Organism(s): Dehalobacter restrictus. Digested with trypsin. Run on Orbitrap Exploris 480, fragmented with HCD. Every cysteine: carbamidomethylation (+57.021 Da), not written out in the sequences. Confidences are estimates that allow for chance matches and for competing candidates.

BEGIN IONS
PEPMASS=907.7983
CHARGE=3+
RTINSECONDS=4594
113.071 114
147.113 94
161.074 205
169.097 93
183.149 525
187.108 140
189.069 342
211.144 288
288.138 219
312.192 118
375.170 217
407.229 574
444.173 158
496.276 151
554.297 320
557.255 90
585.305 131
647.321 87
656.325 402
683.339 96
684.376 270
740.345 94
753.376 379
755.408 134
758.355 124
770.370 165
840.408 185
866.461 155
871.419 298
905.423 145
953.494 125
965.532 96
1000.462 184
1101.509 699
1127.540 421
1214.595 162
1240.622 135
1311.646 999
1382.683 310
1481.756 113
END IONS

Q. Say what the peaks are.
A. 147.113 y1 +K, 407.229 y3 +PY, 554.297 y4 +F, 683.339 y5 +E, 770.370 y6 +S, 871.419 y7 +T, 1000.462 y8 +E, 1101.509 y9 +T, 1214.595 y10 +I, 1311.646 y11 +P, 656.325 y11^2+, 1382.683 y12 +A, 1481.756 y13 +V, 189.069 b2 +GM, 288.138 b3 +V, 375.170 b4 +S, 585.305 b6 +PL, 684.376 b7 +V, 755.408 b8 +A, 1127.540 b12, 1240.622 b13 +I, 647.321 y11-H2O^2+, 161.074 a2, 169.097 int. AP, 183.149 int. PL-CO, 187.108 int. VS, 211.144 int. PL, 312.192 int. PIT, 496.276 int. PLVAD

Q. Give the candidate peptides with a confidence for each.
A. GMVSPLVADAADIVAPITETSEFPYK
Certainty: almost certain, 99%